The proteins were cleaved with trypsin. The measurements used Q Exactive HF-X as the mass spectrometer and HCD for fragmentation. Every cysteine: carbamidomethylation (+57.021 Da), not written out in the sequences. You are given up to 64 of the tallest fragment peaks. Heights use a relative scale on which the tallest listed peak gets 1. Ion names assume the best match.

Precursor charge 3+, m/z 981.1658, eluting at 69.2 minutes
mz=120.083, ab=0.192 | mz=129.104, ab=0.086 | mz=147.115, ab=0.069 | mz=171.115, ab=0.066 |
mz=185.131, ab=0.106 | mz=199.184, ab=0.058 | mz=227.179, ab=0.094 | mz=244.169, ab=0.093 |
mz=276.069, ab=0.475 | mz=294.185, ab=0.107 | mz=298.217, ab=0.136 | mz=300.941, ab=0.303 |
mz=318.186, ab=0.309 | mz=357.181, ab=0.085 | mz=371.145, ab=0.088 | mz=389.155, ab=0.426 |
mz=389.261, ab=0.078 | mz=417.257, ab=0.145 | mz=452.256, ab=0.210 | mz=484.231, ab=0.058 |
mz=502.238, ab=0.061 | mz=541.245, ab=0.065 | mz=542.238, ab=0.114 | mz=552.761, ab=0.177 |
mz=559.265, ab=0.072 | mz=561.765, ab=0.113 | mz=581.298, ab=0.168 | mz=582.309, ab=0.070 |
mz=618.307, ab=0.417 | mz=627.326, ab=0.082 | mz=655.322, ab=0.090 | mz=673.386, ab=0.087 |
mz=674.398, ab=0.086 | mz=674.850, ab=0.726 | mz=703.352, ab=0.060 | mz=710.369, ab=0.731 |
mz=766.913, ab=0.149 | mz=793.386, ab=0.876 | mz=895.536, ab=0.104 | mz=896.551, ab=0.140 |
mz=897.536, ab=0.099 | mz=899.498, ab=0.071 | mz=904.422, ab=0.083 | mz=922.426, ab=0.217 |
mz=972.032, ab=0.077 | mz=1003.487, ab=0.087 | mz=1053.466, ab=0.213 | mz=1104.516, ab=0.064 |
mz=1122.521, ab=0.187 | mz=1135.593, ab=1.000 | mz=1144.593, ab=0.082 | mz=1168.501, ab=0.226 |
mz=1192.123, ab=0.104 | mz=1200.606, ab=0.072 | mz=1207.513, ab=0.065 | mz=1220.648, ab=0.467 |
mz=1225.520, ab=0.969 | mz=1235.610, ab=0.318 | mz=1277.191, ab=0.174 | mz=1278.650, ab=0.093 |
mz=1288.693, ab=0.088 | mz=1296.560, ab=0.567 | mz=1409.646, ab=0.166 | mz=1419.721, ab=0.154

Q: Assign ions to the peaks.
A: 147.115 = y1 +K, 294.185 = y2 +F, 452.256 = y4 +GT, 581.298 = y5 +E, 793.386 = y7 +PD, 922.426 = y8 +E, 1053.466 = y9 +M, 1168.501 = y10 +D, 1225.520 = y11 +G, 1296.560 = y12 +A, 1409.646 = y13 +L, 171.115 = b2 +VA, 318.186 = b3 +F, 417.257 = b4 +V, 703.352 = b7 +GND, 1122.521 = b12, 1235.610 = b13 +L, 1419.721 = b15 +LA, 129.104 = y1-H2O, 904.422 = y8-H2O, 1207.513 = y11-H2O, 1104.516 = b12-H2O, 389.261 = a4, 185.131 = internal AL, 199.184 = internal LL-CO, 227.179 = internal LL, 298.217 = internal ALL, 357.181 = internal LAGD, 120.083 = Imm-F

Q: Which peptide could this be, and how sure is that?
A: VAFVGNDSSSSALLAILAGDMEPDEGTFK
How sure: 90%